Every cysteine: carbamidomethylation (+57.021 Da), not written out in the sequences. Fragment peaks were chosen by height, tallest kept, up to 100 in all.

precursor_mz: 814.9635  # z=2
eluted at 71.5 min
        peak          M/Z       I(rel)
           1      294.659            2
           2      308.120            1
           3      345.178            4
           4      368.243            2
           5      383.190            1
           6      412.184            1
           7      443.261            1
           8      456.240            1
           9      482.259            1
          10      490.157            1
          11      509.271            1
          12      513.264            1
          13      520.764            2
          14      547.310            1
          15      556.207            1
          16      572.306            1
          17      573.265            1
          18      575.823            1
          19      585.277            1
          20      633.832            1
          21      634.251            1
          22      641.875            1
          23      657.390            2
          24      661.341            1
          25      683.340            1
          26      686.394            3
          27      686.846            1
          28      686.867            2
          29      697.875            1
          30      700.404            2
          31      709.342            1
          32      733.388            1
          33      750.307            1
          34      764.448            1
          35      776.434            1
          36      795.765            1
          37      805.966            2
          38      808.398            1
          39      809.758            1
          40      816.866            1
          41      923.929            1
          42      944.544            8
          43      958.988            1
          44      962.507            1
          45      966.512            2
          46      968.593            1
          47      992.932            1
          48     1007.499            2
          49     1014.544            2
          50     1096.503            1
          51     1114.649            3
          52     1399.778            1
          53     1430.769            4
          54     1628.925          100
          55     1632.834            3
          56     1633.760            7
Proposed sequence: TKN(deam)GLGIGILNAVTEK
Certainty: 0.90
Molecular formula: C71H125N19O24
Monoisotopic mass: 1627.9145 Da
Mass error: -1.3 ppm
Bonds covered: 8 of 15
From protein: Uncharacterized protein (Fjoh_1765, A5FJ27)
Location: 355-370
Organism: Flavobacterium johnsoniae
Order not fixed by the main ion series: G4-L5, G8-L10, A12-K16
Peak assignments: {"b3": 345.178, "y5": 547.310, "b6": 572.306, "y14²⁺": 700.404, "y15²⁺": 764.448, "prec-H2O²⁺": 805.966, "y9": 944.544, "b10": 968.593, "y11": 1114.649, "y14": 1399.778, "prec": 1628.925}

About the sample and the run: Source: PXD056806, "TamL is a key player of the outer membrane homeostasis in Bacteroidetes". In terms of species, the sample is from Flavobacterium johnsoniae. Conditions of this sample: medium: CYE medium. For digestion, trypsin was used. MS/MS acquired on timsTOF Pro.